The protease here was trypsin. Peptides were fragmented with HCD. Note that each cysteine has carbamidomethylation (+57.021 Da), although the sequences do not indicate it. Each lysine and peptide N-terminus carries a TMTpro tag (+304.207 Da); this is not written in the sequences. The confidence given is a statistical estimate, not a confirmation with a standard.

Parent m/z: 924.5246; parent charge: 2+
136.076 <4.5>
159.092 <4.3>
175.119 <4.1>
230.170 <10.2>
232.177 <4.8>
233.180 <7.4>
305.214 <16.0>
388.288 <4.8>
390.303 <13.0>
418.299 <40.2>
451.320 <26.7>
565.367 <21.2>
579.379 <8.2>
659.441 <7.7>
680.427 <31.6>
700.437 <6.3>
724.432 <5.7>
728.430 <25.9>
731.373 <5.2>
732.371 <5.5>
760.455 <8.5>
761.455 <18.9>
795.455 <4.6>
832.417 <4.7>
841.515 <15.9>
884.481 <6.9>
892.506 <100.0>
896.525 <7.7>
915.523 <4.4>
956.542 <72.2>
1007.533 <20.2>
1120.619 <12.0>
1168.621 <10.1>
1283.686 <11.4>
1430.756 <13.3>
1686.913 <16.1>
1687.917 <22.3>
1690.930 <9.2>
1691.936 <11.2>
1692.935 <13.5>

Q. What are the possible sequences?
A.
* LFYLDPDTQK (confidence 0.99)

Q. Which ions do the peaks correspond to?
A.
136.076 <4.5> [Y immonium]
159.092 <4.3> [?]
175.119 <4.1> [?]
230.170 <10.2> [?]
232.177 <4.8> [?]
233.180 <7.4> [?]
305.214 <16.0> [cleaved tag]
388.288 <4.8> [?]
390.303 <13.0> [a1]
418.299 <40.2> [b1]
451.320 <26.7> [y1]
565.367 <21.2> [b2]
579.379 <8.2> [y2]
659.441 <7.7> [?]
680.427 <31.6> [y3]
700.437 <6.3> [a3]
724.432 <5.7> [?]
728.430 <25.9> [b3]
731.373 <5.2> [?]
732.371 <5.5> [?]
760.455 <8.5> [?]
761.455 <18.9> [?]
795.455 <4.6> [y4]
832.417 <4.7> [?]
841.515 <15.9> [b4]
884.481 <6.9> [?]
892.506 <100.0> [y5]
896.525 <7.7> [?]
915.523 <4.4> [precursor-H2O²⁺]
956.542 <72.2> [b5]
1007.533 <20.2> [y6]
1120.619 <12.0> [y7]
1168.621 <10.1> [b7]
1283.686 <11.4> [y8]
1430.756 <13.3> [y9]
1686.913 <16.1> [?]
1687.917 <22.3> [?]
1690.930 <9.2> [?]
1691.936 <11.2> [?]
1692.935 <13.5> [?]

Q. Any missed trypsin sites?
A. No missed sites.

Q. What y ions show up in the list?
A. y1, y2, y3, y4, y5, y6, y7, y8 and y9.